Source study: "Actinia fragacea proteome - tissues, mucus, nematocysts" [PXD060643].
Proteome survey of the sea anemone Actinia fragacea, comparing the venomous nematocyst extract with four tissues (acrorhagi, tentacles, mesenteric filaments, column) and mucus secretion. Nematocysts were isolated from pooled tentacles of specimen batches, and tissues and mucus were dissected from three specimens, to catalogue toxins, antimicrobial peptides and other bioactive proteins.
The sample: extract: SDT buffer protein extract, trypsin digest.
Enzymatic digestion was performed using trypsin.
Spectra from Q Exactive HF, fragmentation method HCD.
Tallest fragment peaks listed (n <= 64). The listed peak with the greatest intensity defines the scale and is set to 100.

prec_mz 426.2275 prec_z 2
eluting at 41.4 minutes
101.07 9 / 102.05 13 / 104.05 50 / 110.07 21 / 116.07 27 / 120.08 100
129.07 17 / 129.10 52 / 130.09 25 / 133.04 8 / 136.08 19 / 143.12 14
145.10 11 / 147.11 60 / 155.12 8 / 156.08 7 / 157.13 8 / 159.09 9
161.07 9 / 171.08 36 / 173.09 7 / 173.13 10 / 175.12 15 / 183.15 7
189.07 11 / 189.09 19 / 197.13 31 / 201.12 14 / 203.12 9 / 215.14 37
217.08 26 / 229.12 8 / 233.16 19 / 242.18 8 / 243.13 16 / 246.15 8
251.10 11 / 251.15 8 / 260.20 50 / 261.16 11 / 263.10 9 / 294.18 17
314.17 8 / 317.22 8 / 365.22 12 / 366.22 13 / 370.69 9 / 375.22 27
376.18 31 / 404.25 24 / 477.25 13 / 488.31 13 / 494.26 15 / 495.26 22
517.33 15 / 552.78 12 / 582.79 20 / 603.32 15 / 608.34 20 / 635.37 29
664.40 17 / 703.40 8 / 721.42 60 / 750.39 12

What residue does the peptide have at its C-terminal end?
K, that is, lysine.

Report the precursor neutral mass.
Neutral mass = 2 × (m/z − 1.00728) = 850.440 Da.

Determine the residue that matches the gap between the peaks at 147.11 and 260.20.
Between the peaks lies a gap of 113.09, matching leucine or isoleucine (L/I), for which the residue mass is 113.08.

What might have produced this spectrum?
{"TDFIN[Deamidated]LK": "98%"}

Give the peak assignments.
[(120.08, "imm(F)"), (129.10, "y1-H2O"), (130.09, "y1-NH3"), (147.11, "y1"), (189.09, "a2"), (217.08, "b2"), (242.18, "y2-H2O"), (260.20, "y2"), (375.22, "y3"), (376.18, "internal-DFI"), (488.31, "y4"), (635.37, "y5"), (750.39, "y6")]

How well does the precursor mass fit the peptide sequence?
The calculated value is m/z 426.2291, and the resulting error is -3.7 ppm.